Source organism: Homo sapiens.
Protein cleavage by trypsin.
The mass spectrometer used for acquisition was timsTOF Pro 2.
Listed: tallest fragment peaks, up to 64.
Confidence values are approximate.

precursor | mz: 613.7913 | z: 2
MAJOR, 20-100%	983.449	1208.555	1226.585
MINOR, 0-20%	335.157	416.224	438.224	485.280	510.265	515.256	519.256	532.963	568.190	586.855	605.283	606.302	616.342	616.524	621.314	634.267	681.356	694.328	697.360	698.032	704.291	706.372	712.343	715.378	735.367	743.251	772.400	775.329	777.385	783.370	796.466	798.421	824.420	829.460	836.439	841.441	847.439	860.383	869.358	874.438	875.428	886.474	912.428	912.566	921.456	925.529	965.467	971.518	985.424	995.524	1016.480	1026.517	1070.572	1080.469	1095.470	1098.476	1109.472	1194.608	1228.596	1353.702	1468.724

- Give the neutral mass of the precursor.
  1225.568 Da, the result of (m/z minus 1.00728) times 2.

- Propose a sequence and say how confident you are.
  KDAEAW[Oxidation]FTSR [fairly confident]

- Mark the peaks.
  y4 510.27
b5 515.26
p-NH3(2+) 605.28
y5-H2O 694.33
y5 712.34
y6 783.37
y7 912.43
y8 983.45
y9-H2O 1080.47
y9 1098.48

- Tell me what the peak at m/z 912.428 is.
  Assignment for m/z 912.428: y7, i.e. the last 7 residues (EAWFTSR), charge 1+.

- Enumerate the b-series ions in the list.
  b5.

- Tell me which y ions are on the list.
  y4, y5, y6, y7, y8 and y9.

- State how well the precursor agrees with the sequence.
  m/z (calc) = 613.7937; error = -3.8 ppm.